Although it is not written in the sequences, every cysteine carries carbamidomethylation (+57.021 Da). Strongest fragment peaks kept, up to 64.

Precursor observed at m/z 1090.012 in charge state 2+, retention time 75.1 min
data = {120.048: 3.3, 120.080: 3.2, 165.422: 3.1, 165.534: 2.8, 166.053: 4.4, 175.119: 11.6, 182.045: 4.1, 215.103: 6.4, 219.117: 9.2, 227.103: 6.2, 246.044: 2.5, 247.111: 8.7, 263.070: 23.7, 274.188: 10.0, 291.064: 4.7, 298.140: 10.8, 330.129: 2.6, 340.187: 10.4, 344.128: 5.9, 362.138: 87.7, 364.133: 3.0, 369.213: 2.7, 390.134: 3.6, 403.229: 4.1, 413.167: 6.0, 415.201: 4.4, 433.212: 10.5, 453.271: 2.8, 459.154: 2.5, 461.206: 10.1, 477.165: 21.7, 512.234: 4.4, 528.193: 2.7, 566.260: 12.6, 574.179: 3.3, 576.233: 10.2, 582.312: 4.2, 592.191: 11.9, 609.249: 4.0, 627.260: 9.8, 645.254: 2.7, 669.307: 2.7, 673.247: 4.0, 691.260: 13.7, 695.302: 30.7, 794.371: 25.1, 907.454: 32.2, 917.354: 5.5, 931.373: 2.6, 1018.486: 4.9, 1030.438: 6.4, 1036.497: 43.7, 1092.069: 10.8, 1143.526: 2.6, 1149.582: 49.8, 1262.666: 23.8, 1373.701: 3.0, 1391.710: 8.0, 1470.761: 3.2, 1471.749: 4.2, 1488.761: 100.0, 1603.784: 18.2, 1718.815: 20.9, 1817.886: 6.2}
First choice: VDM[+15.9949]VDDPELLELVEM[+31.9898]EVR
ID confidence: 90%
Modified residues: oxidation on M3 and dioxidation on M15
Calculated monoisotopic mass: 2178.0072 Da
Matched intensity: 88%
Source protein: Elongation factor Tu (tuf, A0A857DGL7)
Species: Dehalobacter restrictus
Observed mass: 2178.009 Da
Residues whose order the peaks leave open: V1-D2
Assignments: y1 (175.119) | b2 (215.103) | M[+15.9949]V-CO internal (219.117) | PE internal (227.103) | M[+15.9949]V internal (247.111) | DM[+15.9949] internal (263.070) | y2 (274.188) | b3-CH4SO (298.140) | VDD internal (330.129) | PEL internal (340.187) | b3-H2O (344.128) | b3 (362.138) | y3 (403.229) | a4 (433.212) | PELL internal (453.271) | b4 (461.206) | DM[+15.9949]VD internal (477.165) | b5-CH4SO (512.234) | y4 (566.260) | b5 (576.233) | PELLE internal (582.312) | b6-CH4SO (627.260) | b6-H2O (673.247) | b6 (691.260) | y5 (695.302) | y6 (794.371) | y7 (907.454) | b8 (917.354) | y8-H2O (1018.486) | b9 (1030.438) | y8 (1036.497) | b10 (1143.526) | y9 (1149.582) | y10 (1262.666) | y11-H2O (1373.701) | y11 (1391.710) | y12-H2O (1470.761) | y12 (1488.761) | y13 (1603.784) | y14 (1718.815) | y15 (1817.886)

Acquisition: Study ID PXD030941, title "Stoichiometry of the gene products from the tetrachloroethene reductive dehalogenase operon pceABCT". The material is from Dehalobacter restrictus. The peptides come from proteins digested with trypsin. These are HCD spectra acquired on Orbitrap Exploris 480.